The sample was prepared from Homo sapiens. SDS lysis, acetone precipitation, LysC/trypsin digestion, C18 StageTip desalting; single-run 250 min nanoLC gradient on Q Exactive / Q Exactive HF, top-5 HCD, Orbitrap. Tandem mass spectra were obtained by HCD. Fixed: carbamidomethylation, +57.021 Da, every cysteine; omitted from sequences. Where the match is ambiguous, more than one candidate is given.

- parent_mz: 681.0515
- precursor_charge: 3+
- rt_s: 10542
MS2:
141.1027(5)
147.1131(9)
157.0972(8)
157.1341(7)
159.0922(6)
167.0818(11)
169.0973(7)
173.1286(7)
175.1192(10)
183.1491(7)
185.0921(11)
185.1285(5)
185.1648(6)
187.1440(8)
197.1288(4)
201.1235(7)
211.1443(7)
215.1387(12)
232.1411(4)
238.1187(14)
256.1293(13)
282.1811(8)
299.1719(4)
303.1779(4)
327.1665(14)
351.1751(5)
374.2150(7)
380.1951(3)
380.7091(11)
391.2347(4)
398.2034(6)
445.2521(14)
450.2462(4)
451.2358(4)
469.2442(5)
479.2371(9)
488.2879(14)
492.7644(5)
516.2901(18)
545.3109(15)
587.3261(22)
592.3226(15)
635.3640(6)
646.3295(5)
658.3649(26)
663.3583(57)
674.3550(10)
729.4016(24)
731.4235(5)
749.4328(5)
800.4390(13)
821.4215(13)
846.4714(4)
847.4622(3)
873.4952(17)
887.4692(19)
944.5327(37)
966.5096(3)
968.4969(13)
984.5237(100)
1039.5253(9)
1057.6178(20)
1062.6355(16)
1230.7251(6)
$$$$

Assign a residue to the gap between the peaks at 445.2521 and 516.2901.
With a residue mass of 71.0371, alanine (A) matches the gap of 71.0380.

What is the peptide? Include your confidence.
1. NVHGALAPLAIPSAAAAAAAAGR: 99%

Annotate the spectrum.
[(141.1027, "int. AP-CO"), (157.0972, "int. PS-CO"), (157.1341, "int. AL-CO"), (167.0818, "int. PS-H2O"), (169.0973, "int. AP"), (175.1192, "y1"), (183.1491, "int. PL-CO"), (185.0921, "int. PS"), (185.1285, "int. AL"), (211.1443, "int. PL"), (232.1411, "y2"), (238.1187, "int. PSA-H2O"), (256.1293, "int. PSA"), (282.1811, "int. LAP"), (303.1779, "y3"), (327.1665, "int. PSAA"), (351.1751, "b3"), (374.2150, "y4"), (380.7091, "b8++"), (398.2034, "int. PSAAA"), (445.2521, "y5"), (469.2442, "int. PSAAAA"), (479.2371, "b5"), (492.7644, "y12++"), (516.2901, "y6"), (587.3261, "y7"), (592.3226, "b6"), (635.3640, "a7"), (646.3295, "b7-NH3"), (658.3649, "y8"), (663.3583, "b7"), (729.4016, "y9"), (800.4390, "y10"), (873.4952, "b9"), (887.4692, "y11"), (944.5327, "b10"), (966.5096, "y12-H2O"), (984.5237, "y12"), (1057.6178, "b11")]

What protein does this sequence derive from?
Polypyrimidine tract-binding protein 1 (PTBP1, P26599), residues 329 to 351.

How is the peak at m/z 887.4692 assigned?
m/z 887.4692, ion y11, the last 11 residues (SAAAAAAAAGR), charge 1+.